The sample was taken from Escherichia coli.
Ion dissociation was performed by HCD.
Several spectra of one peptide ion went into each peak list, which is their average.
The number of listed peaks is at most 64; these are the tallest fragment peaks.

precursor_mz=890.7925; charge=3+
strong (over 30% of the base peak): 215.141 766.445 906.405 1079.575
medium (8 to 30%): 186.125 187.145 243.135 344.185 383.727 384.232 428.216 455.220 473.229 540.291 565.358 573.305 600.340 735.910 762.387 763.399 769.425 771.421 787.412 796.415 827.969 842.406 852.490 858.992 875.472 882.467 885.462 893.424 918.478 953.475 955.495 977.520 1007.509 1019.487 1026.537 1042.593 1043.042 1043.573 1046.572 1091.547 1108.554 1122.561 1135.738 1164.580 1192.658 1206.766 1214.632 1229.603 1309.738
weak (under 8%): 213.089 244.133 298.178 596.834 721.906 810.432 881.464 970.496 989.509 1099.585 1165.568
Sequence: IETELMGKFDEGKLPTDPHLMLR
Assignment confidence: 0.90
Modifications: none | Formula: C118H192N30O36S2 | Monoisotopic mass: 2669.3557 Da | Share of listed intensity explained: 47% | Bonds covered: 10 of 22 | Source protein: Protein SopA (sopA, P62556) | Location: 203-225 | Species: Escherichia coli
Assignments: y(9) = 1079.575, y(6) = 766.445, a(2) = 215.141, y(9)(2+) = 540.291, b(2) = 243.135, b(4) = 473.229, b(3) = 344.185, b(14)(2+) = 796.415, y(10) = 1192.658, y(21)(2+) = 1214.632, y(17)(2+) = 977.520, b(4)-H2O = 455.220, b(10) = 1164.580, b(14)-H2O(2+) = 787.412, y(18)(2+) = 1043.042, internal GK = 186.125, y(6)(2+) = 383.727, internal DP = 213.089, y(19)(2+) = 1099.585, y(10)(2+) = 596.834, b(10) M+1 = 1165.568, y(7) = 881.464